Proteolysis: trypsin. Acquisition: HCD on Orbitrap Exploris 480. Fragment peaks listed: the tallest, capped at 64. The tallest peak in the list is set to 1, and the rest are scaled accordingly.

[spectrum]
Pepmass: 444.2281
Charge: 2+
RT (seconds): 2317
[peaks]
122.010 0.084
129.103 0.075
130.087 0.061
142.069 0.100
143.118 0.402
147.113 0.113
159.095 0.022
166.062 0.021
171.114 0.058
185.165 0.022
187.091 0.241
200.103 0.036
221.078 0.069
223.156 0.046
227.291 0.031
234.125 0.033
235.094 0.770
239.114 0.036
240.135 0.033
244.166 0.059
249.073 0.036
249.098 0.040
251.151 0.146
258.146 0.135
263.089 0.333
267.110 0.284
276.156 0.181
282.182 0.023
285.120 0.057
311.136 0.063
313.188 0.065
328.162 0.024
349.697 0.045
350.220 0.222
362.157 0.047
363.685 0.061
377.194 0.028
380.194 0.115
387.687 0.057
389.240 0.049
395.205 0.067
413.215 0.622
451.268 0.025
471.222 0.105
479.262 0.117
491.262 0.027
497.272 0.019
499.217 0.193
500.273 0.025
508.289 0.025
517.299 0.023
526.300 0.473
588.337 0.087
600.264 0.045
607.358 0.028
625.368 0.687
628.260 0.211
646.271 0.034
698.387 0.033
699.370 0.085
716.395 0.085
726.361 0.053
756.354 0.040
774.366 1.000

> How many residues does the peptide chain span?
The peptide has 7 residues.

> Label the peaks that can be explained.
{"y1-H2O": 129.10, "y1-NH3": 130.09, "y1": 147.11, "internal C[Methylthio]V-CO": 221.08, "internal LH-CO": 223.16, "a2": 235.09, "internal HE-CO": 239.11, "internal C[Methylthio]V": 249.07, "internal HE-H2O": 249.10, "internal LH": 251.15, "y2-H2O": 258.15, "b2": 263.09, "internal HE": 267.11, "y2": 276.16, "y5 2+": 313.19, "internal VLH": 350.22, "b3": 362.16, "internal LHE": 380.19, "y6 2+": 387.69, "y3-H2O": 395.21, "y3": 413.22, "internal VLHE": 479.26, "internal C[Methylthio]VLH": 499.22, "y4-H2O": 508.29, "y4": 526.30, "y5-H2O": 607.36, "y5": 625.37, "y6-H2O": 756.35, "y6": 774.37}

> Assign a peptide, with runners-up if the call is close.
LC[Methylthio]VLHEK
Conf.: high

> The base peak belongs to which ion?
The m/z 774.366 peak is y6, meaning the last 6 residues (CVLHEK), charge 1+.

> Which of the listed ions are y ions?
y1, y2, y3, y4, y5 and y6.